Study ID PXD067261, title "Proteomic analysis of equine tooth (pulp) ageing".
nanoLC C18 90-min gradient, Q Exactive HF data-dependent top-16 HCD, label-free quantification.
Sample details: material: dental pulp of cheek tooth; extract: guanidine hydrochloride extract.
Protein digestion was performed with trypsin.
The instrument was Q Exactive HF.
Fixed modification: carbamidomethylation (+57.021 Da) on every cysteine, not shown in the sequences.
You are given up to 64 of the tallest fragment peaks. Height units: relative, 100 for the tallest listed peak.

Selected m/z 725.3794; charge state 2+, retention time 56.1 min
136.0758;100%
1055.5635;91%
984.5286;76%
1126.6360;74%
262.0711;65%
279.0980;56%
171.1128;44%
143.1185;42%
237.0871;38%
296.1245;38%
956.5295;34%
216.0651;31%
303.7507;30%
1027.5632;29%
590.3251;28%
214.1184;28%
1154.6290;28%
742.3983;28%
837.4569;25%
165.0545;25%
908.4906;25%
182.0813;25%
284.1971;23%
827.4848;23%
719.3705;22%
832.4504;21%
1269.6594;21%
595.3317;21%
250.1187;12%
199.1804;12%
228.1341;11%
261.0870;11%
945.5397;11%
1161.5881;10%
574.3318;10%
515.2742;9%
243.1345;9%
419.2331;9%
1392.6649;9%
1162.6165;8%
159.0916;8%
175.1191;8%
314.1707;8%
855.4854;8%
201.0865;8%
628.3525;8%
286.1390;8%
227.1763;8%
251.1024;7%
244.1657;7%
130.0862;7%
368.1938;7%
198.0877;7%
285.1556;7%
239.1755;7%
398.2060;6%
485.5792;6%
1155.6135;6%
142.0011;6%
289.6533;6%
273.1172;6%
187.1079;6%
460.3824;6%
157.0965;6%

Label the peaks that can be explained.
[(182.0813, "y1 +Y"), (296.1245, "y2 +N"), (515.2742, "b4"), (628.3525, "b5 +L"), (742.3983, "b6 +N"), (855.4854, "b7 +L"), (984.5286, "b8 +E"), (1055.5635, "b9 +A"), (1154.6290, "b10 +V"), (279.0980, "y2-NH3"), (827.4848, "a7"), (956.5295, "a8"), (1027.5632, "a9"), (1126.6360, "a10"), (285.1556, "internal AVN"), (314.1707, "internal LEA"), (595.3317, "internal PNRLN"), (136.0758, "immonium Y")]

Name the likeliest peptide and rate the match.
1. FPNRLNLEAVNY (99%)

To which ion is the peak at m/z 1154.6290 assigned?
At m/z 1154.6290: b10, corresponding to the first 10 residues (FPNRLNLEAV), charge 1+.